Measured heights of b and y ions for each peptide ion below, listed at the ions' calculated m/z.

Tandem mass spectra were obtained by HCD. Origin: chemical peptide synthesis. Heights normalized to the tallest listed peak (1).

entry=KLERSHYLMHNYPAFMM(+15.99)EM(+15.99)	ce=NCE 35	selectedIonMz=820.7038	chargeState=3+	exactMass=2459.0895
mass/charge	Relative intensity	Ion
166.05	1.00	y1
295.10	0.19	y2
442.13	0.14	y3
457.75	0.09	b7²⁺
514.29	0.10	b8²⁺
573.17	0.05	y4
579.81	0.04	b9²⁺
614.36	0.04	b5
648.34	0.20	b10²⁺
705.36	0.49	b11²⁺
751.42	0.07	b6
786.89	0.46	b12²⁺
835.42	0.07	b13²⁺
870.94	0.20	b14²⁺
914.48	0.08	b7
944.47	0.14	b15²⁺
1009.99	0.04	b16²⁺
1027.57	0.10	b8
1158.61	0.13	b9
1295.67	0.04	b10

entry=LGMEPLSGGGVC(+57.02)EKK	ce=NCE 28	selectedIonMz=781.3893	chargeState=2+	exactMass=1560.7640
mass/charge	Relative intensity	Ion
147.11	0.05	y1
275.21	0.06	y2
302.15	0.20	b3
431.20	0.24	b4
566.29	0.61	y11²⁺
630.82	0.16	y12²⁺
696.34	0.06	y13²⁺
724.85	0.17	y14²⁺
834.41	0.19	y8
921.45	0.25	y9
1034.53	0.12	y10
1131.58	1.00	y11
1260.63	0.03	y12
1287.57	0.04	b13

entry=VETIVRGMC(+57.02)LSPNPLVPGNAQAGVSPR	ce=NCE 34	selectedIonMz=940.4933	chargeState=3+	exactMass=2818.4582
mass/charge	Relative intensity	Ion
175.12	0.04	y1
229.12	0.06	b2
272.17	0.05	y2
330.17	0.02	b3
359.20	0.05	y3
443.25	0.01	b4
458.27	0.01	y4
515.29	0.05	y5
527.28	0.12	y11²⁺
576.81	0.02	y12²⁺
586.33	0.07	y6
623.82	0.01	b11²⁺
672.34	0.01	b12²⁺
698.42	0.02	b6
714.39	0.05	y7
729.37	0.03	b13²⁺
777.89	0.02	b14²⁺
785.43	0.05	y8
886.48	0.03	b8
887.48	0.02	y18²⁺
899.47	0.02	y9
956.49	0.07	y10
1046.51	0.03	b9
1053.54	1.00	y11
1053.55	1.00	b20²⁺
1152.61	0.09	y12
1159.60	0.05	b10
1246.63	0.17	b11
1362.75	0.04	y14
1457.72	0.13	b13
1766.93	0.02	b16

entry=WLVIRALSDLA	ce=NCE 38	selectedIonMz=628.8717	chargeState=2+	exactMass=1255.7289
mass/charge	Relative intensity	Ion
203.14	0.17	y2
300.17	0.46	b2
399.24	0.09	b3
405.20	0.01	y4
668.42	0.08	b5
739.46	0.07	b6
745.42	0.12	y7
852.55	0.09	b7
858.50	0.32	y8
939.58	0.09	b8
957.57	1.00	y9
1054.60	0.95	b9
1070.66	0.34	y10
1167.69	0.01	b10

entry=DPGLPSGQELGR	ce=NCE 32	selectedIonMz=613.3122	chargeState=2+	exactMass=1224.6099
mass/charge	Relative intensity	Ion
175.12	0.01	y1
213.09	0.21	b2
232.14	0.01	y2
270.11	0.71	b3
345.22	0.03	y3
373.69	0.01	y7²⁺
383.19	0.14	b4
422.22	0.16	y8²⁺
474.27	0.01	y4
478.76	0.01	y9²⁺
480.25	0.01	b5
555.80	0.01	y11²⁺
567.28	0.01	b6
602.33	0.01	y5
624.30	0.01	b7
659.35	0.04	y6
746.38	0.06	y7
752.36	0.01	b8
843.43	1.00	y8
881.40	0.01	b9
956.52	0.01	y9
1013.54	0.04	y10

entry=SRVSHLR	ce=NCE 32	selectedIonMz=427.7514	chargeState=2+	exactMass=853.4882
mass/charge	Relative intensity	Ion
175.12	1.00	y1
244.14	0.09	b2
284.15	0.19	b5²⁺
288.20	0.12	y2
306.18	0.08	y5²⁺
425.26	0.10	y3
512.29	0.32	y4
567.30	0.47	b5
611.36	0.52	y5
680.38	0.25	b6

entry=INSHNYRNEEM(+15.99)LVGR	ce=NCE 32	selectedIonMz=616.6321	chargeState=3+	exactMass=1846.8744
mass/charge	Relative intensity	Ion
175.12	0.18	y1
228.13	0.38	b2
232.14	0.11	y2
296.17	0.01	y5²⁺
315.17	0.08	b3
331.21	0.15	y3
443.22	0.06	b7²⁺
444.29	0.17	y4
452.23	0.07	b4
500.24	0.04	b8²⁺
560.28	0.11	y9²⁺
564.76	0.06	b9²⁺
566.27	0.07	b5
591.33	0.11	y5
629.28	0.12	b10²⁺
641.81	0.32	y10²⁺
698.84	0.89	y11²⁺
702.80	0.15	b11²⁺
720.37	0.09	y6
729.33	0.02	b6
759.34	0.07	b12²⁺
767.36	0.51	y12²⁺
810.88	1.00	y13²⁺
849.41	0.05	y7
867.90	0.74	y14²⁺
885.43	0.02	b7
963.46	0.05	y8

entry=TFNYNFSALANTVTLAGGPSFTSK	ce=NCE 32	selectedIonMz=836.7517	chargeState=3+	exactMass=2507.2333
mass/charge	Relative intensity	Ion
234.14	0.17	y2
249.12	0.25	b2
335.19	0.12	y3
363.17	0.20	b3
526.23	0.10	b4
666.35	0.23	y6
723.37	0.31	y7
780.39	1.00	y8
787.34	0.10	b6
851.43	0.67	y9
945.41	0.13	b8
1065.56	0.62	y11
1164.63	0.10	y12

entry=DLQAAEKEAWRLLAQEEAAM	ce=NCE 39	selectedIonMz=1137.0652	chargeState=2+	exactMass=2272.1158
mass/charge	Relative intensity	Ion
150.06	0.24	y1
221.10	0.18	y2
229.12	0.53	b2
357.18	1.00	b3
428.21	0.69	b4
499.25	0.27	b5
628.29	0.11	b6
649.83	0.19	b11²⁺
885.43	0.12	b8
956.47	0.14	b9
991.50	0.11	b17²⁺
1131.58	0.11	y10
1317.66	0.17	y11
1388.70	0.14	y12
1517.74	0.22	y13